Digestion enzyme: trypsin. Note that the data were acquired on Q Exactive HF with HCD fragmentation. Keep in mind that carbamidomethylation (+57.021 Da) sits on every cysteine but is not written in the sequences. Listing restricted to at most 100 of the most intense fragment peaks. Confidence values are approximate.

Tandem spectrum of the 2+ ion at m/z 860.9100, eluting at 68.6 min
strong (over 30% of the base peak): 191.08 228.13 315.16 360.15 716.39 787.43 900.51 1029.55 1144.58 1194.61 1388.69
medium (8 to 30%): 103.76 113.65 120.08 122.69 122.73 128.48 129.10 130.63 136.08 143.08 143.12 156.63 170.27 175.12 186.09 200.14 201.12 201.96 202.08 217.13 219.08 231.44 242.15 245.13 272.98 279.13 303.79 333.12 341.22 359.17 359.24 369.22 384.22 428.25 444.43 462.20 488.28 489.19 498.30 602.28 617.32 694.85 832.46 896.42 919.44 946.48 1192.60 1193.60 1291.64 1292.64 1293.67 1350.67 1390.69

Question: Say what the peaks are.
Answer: y1 +R 175.12 | y3 +AI 359.24 | y4 +E 488.28 | y5 +E 617.32 | y6 +V 716.39 | y7 +A 787.43 | y8 +I 900.51 | y9 +E 1029.55 | y10 +D 1144.58 | y11 +F 1291.64 | y12 +P 1388.69 | y12++ 694.85 | b2 +SM 219.08 | b3 +N 333.12 | a2 191.08 | internal-PF-CO 217.13 | internal-PF 245.13 | internal-NPF 359.17 | internal-PFD 360.15 | internal-PFDE 489.19 | internal-PFDEI 602.28 | immonium F 120.08 | y11 isotope 1292.64

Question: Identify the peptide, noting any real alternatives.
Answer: SMNPFDEIAVEEAIR (prob. 0.99)

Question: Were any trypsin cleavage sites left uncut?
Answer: None present.

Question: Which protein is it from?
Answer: Electron transfer flavoprotein subunit beta (LOC116292106, A0A6P8HRF6, Actinia tenebrosa), residues 37 to 51.

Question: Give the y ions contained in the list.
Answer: y1, y3, y4, y5, y6, y7, y8, y9, y10, y11 and y12.